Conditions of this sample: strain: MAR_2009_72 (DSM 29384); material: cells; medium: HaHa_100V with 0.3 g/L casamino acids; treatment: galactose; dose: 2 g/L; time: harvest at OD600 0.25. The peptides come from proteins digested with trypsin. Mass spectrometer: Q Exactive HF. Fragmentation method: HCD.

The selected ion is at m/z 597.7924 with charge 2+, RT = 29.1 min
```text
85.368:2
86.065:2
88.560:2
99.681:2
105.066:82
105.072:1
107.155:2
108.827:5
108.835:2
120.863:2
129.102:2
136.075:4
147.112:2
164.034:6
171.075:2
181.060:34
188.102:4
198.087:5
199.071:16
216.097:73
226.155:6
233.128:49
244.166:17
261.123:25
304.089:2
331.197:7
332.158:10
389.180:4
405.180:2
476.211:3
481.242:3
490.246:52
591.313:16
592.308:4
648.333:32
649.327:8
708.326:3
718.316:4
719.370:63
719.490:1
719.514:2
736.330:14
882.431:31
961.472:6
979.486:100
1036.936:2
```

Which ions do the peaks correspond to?
y1-H2O = 129.102 | immonium Y = 136.075 | y1 = 147.112 | a2 = 188.102 | b2-H2O = 198.087 | b2-NH3 = 199.071 | b2 = 216.097 | y2-H2O = 226.155 | internal PY-CO = 233.128 | y2 = 244.166 | internal PY = 261.123 | y3 = 331.197 | internal PYA = 332.158 | internal QPY = 389.180 | b4 = 476.211 | y9-H2O^2 = 481.242 | y9^2 = 490.246 | y5 = 591.313 | y6 = 648.333 | y7 = 719.370 | y8 = 882.431 | y9-H2O = 961.472 | y9 = 979.486

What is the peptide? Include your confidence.
SQPYAGPYSPK, probability 0.99

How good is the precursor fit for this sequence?
Referenced to the computed m/z of 597.7931, the error is -1.2 ppm.

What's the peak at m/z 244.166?
That peak, m/z 244.166, is y2: the last 2 residues (PK), charge 1+.